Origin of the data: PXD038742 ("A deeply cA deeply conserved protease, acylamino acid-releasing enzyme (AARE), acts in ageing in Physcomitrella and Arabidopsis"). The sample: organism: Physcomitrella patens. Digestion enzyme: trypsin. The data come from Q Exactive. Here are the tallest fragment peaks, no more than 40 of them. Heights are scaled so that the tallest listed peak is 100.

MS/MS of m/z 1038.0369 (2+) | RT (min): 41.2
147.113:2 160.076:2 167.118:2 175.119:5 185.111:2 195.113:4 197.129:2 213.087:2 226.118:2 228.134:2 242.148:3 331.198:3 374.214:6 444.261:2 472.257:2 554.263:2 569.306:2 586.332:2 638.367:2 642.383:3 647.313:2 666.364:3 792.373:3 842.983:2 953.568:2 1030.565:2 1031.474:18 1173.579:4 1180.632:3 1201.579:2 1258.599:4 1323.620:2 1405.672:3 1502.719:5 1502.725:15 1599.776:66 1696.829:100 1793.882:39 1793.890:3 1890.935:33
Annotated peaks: 175.119 y1 | 374.214 y3 | 647.313 y6 | 1031.474 y10 | 1201.579 y12 | 1258.599 y13 | 1405.672 y14 | 1502.725 y15 | 1599.776 y16 | 1696.829 y17 | 1793.882 y18 | 1890.935 y19 | 167.118 b2-H2O | 195.113 internal-PP | 228.134 internal-GGL | 472.257 internal-PFGGL | 569.306 internal-PPFGGL
Likeliest peptide: LAPPPPPFGGLPGTESADQAR (99%)
Modifications: none
Elemental formula: C93H143N25O29
Monoisotopic mass: 2074.0484 Da
Explained intensity: 84%
Backbone bonds with an ion: 12 of 20
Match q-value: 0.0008
Source protein: Uncharacterized protein (LOC112290888, A9T876)
Position in protein: 83-103
Residues the ladder does not order: L1-A2, G10-L11, P12-E15, S16-D18, Q19-A20